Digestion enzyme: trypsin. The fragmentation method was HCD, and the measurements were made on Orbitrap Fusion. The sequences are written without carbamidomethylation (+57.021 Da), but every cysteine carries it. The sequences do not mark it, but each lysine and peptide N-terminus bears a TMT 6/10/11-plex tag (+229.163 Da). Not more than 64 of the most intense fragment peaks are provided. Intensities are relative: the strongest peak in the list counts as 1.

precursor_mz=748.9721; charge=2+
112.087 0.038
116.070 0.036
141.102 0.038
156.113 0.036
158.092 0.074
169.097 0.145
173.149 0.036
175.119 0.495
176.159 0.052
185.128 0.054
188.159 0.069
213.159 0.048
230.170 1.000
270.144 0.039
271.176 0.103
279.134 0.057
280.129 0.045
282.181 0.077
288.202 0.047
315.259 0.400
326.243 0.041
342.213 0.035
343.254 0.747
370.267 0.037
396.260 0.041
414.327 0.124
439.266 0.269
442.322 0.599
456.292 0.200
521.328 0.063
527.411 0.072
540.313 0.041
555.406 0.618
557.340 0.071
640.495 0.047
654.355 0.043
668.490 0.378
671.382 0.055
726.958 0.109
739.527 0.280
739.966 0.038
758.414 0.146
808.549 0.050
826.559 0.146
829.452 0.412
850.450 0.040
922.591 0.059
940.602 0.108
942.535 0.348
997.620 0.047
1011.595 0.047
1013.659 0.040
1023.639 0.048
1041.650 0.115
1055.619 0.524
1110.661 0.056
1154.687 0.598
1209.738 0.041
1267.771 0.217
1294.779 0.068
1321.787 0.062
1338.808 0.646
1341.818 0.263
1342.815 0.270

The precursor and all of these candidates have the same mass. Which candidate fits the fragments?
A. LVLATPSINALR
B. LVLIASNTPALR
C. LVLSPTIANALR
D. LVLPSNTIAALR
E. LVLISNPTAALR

Option B.

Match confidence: 0.99
Peak identities: y1 at 175.119; y2 at 288.202; y4 at 456.292; y5 at 557.340; y6 at 671.382; y7 at 758.414; y8 at 829.452; y9 at 942.535; y10 at 1055.619; y11 at 1154.687; b1 at 343.254; b2 at 442.322; b3 at 555.406; b4 at 668.490; b5 at 739.527; b6 at 826.559; b7 at 940.602; b8 at 1041.650; b10 at 1209.738; y1-NH3 at 158.092; y2-NH3 at 271.176; y3-NH3 at 342.213; y4-NH3 at 439.266; y5-NH3 at 540.313; y6-NH3 at 654.355; b6-H2O at 808.549; b7-H2O at 922.591; b8-H2O at 1023.639; a1 at 315.259; a2 at 414.327; a3 at 527.411; a4 at 640.495; a8 at 1013.659; p-H2O^2+ at 739.966; internal-PA-CO at 141.102; internal-PA at 169.097; internal-IA at 185.128; internal-VL at 213.159; internal-TPA at 270.144; internal-PAL at 282.181; internal-VLI at 326.243; Imm-R-NH3 at 112.087; intact tag at 230.170